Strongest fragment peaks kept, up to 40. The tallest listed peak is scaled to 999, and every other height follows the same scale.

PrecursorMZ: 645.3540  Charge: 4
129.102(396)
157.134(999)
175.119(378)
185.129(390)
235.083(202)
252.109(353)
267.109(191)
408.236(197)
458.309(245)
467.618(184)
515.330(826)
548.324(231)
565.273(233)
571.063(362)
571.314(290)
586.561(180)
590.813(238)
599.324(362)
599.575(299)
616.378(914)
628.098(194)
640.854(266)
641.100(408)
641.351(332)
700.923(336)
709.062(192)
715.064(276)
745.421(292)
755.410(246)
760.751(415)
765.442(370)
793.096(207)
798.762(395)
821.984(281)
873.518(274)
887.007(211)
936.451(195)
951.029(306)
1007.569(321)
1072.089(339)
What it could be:
* ALNHEIEELEKRKDKETGGILR, high
Formula: C110H188N34O37
Precursor mass error: -0.2 ppm
Intensity explained: 78%
Bonds covered: 14 of 21
From protein: Structural maintenance of chromosomes protein 2 (SMC2, O95347)
Stretches of unproven order: A1-L2, K11-D14, G19-L21
Marked peaks: 157.13: a2; 175.12: y1; 185.13: b2; 252.11: int. NH; 267.11: int. HE; 458.31: y4; 467.62: y12+++; 515.33: y5; 548.32: y14+++; 565.27: b5; 599.32: y20++++; 599.58: y20++++ 13C; 616.38: y6; 640.85: precursor-H2O++++; 641.10: precursor-NH3++++; 641.35: precursor-NH3++++ 13C; 700.92: y12++; 715.06: y18+++; 745.42: y7; 760.75: y19+++; 765.44: y13++; 798.76: y20+++; 821.98: y14++; 873.52: y8; 936.45: b8; 951.03: y16++; 1007.57: y17++; 1072.09: y18++

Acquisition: Species of origin: Homo sapiens. Sample details: clinical group: histologically normal; time: fetal; material: ovary; extract: basic reversed-phase peptide fractionation; method: basic reversed-phase fractionation, LTQ Orbitrap Elite; fraction: 04. Digestion protease: trypsin. Fragmentation | HCD.